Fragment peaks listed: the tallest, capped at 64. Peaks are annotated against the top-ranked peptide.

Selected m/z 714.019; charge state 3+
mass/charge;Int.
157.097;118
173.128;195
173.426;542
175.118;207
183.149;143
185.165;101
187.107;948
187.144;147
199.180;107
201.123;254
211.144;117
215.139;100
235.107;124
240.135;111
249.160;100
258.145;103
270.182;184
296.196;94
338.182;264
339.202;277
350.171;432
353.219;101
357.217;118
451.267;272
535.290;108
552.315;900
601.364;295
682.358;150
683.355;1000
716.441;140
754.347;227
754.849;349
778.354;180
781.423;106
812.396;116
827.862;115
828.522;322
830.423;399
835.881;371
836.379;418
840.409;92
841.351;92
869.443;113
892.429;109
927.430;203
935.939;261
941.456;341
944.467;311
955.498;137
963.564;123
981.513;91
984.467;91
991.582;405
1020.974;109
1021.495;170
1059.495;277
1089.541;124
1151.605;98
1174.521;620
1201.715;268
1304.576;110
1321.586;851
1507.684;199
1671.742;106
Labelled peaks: y1 +R (175.118), y2 +Y (338.182), y3 +L (451.267), y4 +T (552.315), y5 +M (683.355), y6 +F (830.423), y7 +N (944.467), y8 +D (1059.495), y9 +D (1174.521), y10 +F (1321.586), y11 +K[+58.0055] (1507.684), y11^2+ (754.347), y12^2+ +Y (835.881), y13^2+ +I (892.429), y14^2+ +S (935.939), b2 +VG (157.097), b3 +I (270.182), b4 +S (357.217), y4-NH3 (535.290), y7-NH3 (927.430), y10-NH3 (1304.576), b4-H2O (339.202), internal IS-CO (173.128), internal TL-CO (187.144), internal IS (201.123), internal TL (215.139), internal GIS-H2O (240.135), internal GIS (258.145), internal YK[+58.0055] (350.171), y11^2+ M+1 (754.849), y12^2+ M+1 (836.379)
Likeliest peptide: VGISIYK[+58.0055]FDDNFMTLYR
Confidence: 75%
Other possibilities: something else [25%]
Measured neutral mass: 2139.035 Da

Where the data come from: Sample conditions: material: cell lysate; treatment: vehicle (DMSO); time: 4 h. Proteolysis: trypsin. Source instrument: Orbitrap Fusion.